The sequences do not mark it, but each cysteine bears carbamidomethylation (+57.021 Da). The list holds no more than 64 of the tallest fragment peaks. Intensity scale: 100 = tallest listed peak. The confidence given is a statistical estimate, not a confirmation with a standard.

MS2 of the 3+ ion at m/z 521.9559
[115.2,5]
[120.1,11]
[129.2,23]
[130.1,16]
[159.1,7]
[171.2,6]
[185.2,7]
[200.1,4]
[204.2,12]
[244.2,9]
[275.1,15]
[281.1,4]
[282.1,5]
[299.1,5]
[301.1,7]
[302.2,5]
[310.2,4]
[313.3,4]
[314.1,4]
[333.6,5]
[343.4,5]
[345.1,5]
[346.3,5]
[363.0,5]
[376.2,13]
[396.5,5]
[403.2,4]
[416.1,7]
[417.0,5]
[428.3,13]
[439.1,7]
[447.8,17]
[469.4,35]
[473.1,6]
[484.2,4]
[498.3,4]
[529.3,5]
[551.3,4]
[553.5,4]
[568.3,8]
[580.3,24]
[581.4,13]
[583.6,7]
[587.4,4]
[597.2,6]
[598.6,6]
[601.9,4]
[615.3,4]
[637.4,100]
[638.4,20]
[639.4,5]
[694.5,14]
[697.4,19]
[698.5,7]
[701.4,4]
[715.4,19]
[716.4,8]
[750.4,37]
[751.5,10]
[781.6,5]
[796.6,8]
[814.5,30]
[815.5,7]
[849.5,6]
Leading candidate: AKIDWTVLGGFTAGK - 99%
Chemical formula: C73H114N18O20; Share of listed intensity explained: 52%; Backbone bonds with an ion: 10 of 14; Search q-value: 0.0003; Protein's organism: Methylorubrum extorquens; Precursor neutral mass: 1562.846 Da
Fragment matches: 120.1 is F immonium | 159.1 is W immonium | 200.1 is b2 | 204.2 is y2 | 275.1 is y3 | 313.3 is b3 | 376.2 is y4 | 428.3 is b4 | 580.3 is y6 | 637.4 is y7 | 638.4 is y7 13C | 697.4 is b6-H2O | 715.4 is b6 | 716.4 is b6 13C | 750.4 is y8 | 751.5 is y8 13C | 814.5 is b7 | 815.5 is b7 13C | 849.5 is y9

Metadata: Taxonomy: Methylorubrum extorquens PA1. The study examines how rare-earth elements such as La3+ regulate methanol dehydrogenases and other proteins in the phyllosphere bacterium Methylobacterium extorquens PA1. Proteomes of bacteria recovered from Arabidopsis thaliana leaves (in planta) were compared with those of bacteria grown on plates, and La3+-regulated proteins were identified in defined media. The sample: strain: PA1; material: bacterial cells. Digestion of the proteins employed trypsin. Acquisition details: instrument Orbitrap Fusion, fragmentation HCD. Fragments were measured at unit resolution, so match them within 0.5 m/z.